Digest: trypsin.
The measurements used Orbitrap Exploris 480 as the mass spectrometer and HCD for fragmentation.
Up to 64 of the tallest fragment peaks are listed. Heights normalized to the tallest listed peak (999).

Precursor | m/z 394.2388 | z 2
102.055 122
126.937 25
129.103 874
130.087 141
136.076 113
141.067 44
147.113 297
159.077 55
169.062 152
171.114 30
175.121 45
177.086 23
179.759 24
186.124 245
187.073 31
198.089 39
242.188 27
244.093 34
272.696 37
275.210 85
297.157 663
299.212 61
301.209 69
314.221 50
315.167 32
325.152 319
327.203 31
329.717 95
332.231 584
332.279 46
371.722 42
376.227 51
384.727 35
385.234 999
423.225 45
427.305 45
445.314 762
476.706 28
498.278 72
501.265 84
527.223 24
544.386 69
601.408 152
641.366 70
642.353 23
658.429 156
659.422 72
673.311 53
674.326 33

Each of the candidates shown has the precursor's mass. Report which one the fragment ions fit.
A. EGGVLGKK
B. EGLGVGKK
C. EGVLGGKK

Answer: A, EGGVLGKK.

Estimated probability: 0.99
Fragment assignments: 385.234 [precursor-H2O++] | 129.103 [y1-H2O] | 445.314 [y4] | 332.231 [y3] | 325.152 [b4-H2O] | 147.113 [y1] | 186.124 [internal GK] | 658.429 [y7] | 601.408 [y6] | 169.062 [b2-H2O] | 130.087 [y1-NH3] | 102.055 [a1] | 329.717 [y7++] | 275.210 [y2] | 641.366 [b7] | 301.209 [y6++] | 544.386 [y5] | 299.212 [internal LGK] | 159.077 [a2] | 314.221 [y3-H2O] | 427.305 [y4-H2O] | 272.696 [y5++] | 244.093 [b3] | 187.073 [b2] | 327.203 [internal GGVL] | 171.114 [internal LG]